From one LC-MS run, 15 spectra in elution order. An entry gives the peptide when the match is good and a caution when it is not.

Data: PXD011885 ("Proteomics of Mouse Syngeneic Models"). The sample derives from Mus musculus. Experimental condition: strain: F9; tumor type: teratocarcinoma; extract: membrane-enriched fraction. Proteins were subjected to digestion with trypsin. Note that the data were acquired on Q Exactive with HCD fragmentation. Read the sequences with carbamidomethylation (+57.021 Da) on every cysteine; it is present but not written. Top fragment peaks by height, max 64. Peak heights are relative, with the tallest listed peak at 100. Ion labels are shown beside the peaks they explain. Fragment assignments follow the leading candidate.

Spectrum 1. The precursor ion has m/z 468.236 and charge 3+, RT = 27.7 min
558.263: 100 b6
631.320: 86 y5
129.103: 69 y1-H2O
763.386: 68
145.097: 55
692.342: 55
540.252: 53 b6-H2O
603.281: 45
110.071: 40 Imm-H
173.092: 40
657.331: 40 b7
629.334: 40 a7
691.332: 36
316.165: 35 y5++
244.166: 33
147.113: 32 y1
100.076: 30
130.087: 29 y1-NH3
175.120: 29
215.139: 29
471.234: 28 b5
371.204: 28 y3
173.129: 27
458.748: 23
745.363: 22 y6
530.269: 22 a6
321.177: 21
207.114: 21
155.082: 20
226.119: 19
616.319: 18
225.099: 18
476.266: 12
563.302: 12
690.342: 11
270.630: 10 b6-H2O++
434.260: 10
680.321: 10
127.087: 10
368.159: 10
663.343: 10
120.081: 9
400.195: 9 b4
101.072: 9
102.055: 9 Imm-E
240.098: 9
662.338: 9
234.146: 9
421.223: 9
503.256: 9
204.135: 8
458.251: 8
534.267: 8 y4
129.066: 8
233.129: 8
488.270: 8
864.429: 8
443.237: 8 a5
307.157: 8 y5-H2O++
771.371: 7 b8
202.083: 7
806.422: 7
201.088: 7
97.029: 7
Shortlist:
  RGGEASVNPYSHK at M+1 [99%]

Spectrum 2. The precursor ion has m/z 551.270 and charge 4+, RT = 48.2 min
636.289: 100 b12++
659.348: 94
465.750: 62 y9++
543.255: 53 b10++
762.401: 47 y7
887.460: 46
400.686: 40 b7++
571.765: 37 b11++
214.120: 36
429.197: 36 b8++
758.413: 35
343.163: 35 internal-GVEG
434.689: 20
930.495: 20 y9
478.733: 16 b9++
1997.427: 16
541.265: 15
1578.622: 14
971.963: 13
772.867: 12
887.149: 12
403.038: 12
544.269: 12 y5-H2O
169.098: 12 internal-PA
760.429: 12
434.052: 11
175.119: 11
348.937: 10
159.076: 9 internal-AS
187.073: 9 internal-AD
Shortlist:
  RRADGEDGVEGEPASLQTADK at M+1 [90%]

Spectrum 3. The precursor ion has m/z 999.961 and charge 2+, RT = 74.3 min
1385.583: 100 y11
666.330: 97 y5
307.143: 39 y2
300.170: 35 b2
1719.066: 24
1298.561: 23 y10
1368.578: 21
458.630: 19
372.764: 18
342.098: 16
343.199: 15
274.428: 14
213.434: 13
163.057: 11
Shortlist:
  LWQSVSCESQQPYVCK [90%]

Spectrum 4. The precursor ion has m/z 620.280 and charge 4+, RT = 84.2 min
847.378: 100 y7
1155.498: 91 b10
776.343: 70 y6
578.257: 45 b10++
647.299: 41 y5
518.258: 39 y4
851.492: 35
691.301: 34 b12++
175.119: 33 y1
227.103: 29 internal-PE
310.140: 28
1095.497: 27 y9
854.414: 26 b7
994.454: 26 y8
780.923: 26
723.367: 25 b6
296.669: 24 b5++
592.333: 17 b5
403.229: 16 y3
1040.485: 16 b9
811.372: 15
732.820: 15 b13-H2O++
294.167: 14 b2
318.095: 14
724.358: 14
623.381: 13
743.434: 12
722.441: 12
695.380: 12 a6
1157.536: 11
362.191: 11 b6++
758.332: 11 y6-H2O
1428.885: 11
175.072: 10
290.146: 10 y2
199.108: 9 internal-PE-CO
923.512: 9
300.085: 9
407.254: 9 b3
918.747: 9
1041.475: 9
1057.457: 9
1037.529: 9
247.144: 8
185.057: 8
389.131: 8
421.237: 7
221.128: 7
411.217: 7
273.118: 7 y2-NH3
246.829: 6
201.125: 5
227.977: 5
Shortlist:
  RHLANMMGEDPETFAEEDIDR at M+2 [99%]

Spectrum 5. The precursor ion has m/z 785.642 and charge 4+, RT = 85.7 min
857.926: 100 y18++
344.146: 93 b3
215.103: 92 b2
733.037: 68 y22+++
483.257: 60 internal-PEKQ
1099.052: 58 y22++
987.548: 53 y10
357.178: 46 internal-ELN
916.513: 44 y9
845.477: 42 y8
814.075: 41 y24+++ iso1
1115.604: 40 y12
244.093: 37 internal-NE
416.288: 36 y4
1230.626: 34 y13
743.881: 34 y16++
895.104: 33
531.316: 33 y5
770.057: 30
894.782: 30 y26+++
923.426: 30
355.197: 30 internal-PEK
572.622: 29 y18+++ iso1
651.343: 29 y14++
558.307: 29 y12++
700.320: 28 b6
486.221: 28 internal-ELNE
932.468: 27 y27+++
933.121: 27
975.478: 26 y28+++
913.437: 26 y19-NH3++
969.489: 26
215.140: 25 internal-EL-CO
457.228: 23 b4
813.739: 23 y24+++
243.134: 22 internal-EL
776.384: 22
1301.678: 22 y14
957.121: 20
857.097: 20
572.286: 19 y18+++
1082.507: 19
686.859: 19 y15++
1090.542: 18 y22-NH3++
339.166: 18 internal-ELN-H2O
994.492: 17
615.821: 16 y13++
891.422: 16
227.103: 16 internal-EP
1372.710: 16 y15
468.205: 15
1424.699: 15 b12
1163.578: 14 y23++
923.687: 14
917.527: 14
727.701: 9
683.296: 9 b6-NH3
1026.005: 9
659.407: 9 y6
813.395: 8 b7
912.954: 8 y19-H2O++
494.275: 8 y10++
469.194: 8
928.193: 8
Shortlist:
  DVELNELEPEKQPMNAADGAAAGEKN(deam)GLVK at M+1 [85%]

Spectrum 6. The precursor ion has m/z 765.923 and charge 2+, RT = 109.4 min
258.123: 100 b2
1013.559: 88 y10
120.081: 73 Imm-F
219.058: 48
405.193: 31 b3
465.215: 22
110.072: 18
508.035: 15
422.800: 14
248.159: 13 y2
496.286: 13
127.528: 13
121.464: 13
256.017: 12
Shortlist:
  AWFLPAQADIVATK [90%]

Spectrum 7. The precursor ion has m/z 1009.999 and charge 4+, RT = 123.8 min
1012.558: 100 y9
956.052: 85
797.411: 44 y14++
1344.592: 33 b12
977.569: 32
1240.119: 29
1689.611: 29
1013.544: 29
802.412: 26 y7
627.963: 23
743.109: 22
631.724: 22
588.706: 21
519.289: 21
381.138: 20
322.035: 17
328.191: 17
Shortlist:
  HQPSGPWEQPAEPAFIQTALPCPPCQVPIPVECLGK at M+1 [60%]

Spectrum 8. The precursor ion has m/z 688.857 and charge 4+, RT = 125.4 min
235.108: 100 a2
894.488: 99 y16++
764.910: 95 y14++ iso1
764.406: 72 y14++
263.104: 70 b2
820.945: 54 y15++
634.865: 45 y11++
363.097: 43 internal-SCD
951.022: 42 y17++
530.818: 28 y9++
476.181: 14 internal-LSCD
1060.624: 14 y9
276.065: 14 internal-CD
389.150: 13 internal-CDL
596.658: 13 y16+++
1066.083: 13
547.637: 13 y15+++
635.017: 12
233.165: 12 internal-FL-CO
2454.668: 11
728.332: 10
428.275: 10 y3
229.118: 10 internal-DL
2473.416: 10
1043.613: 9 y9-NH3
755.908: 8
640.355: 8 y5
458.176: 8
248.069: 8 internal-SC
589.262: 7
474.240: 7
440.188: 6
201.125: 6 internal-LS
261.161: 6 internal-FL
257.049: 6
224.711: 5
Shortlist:
  DFLSCDLIFLGSDAHPPLLPDRPR at M+1 [90%]

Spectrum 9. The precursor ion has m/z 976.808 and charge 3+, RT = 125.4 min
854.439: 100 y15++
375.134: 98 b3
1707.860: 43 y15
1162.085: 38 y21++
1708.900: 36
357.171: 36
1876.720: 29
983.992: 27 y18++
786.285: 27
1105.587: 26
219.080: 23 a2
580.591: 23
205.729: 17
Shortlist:
  DMQMVDLQTGTPWESVTFTALGTDRK at M+1 [60%]

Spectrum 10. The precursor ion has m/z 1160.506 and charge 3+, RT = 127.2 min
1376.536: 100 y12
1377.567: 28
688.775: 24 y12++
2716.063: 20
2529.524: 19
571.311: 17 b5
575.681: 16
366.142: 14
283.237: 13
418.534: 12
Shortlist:
  ELITNPAESCEDINECLLPGFSCGDFAMCK at M+2 [60%]

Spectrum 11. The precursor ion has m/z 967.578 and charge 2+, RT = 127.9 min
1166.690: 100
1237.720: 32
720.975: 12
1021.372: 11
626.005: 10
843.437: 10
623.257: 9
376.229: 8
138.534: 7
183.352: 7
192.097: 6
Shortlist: no reliable match

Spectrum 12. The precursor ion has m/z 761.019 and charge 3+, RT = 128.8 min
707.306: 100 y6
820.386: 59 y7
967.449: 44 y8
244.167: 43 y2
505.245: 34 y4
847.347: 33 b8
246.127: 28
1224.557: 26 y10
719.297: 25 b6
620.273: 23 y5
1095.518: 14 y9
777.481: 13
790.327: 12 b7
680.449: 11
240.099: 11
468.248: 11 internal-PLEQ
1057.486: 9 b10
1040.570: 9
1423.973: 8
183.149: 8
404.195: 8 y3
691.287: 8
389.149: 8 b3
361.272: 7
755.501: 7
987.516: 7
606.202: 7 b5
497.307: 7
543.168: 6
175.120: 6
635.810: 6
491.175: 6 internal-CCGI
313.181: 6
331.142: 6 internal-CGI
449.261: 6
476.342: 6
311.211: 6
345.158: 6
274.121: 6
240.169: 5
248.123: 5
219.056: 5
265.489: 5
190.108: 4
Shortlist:
  LDCCGIAGPLEQFISDTCPK [99%]

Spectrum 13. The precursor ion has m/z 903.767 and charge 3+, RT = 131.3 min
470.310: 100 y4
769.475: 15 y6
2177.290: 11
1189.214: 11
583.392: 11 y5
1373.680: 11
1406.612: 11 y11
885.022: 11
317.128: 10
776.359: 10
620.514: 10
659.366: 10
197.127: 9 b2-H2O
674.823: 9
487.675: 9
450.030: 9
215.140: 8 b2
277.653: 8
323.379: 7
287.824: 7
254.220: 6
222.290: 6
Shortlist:
  LTLVDTPGFGDSVDCSDCWLPVVR at M+1 [60%]

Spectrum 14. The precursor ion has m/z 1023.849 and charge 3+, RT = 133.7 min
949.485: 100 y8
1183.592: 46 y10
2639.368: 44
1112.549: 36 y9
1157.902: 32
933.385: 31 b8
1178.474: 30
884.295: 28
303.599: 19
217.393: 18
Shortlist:
  TNDPFTQEVALVTLGNNAAYSFNQNAIR at M+1 [60%]

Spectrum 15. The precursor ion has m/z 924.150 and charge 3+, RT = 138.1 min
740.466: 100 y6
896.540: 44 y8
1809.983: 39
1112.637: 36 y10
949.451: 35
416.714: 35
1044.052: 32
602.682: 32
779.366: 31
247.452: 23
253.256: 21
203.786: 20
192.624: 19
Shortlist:
  WQGLVQPEACVTTWDTGVPLELLR at M+2 [60%]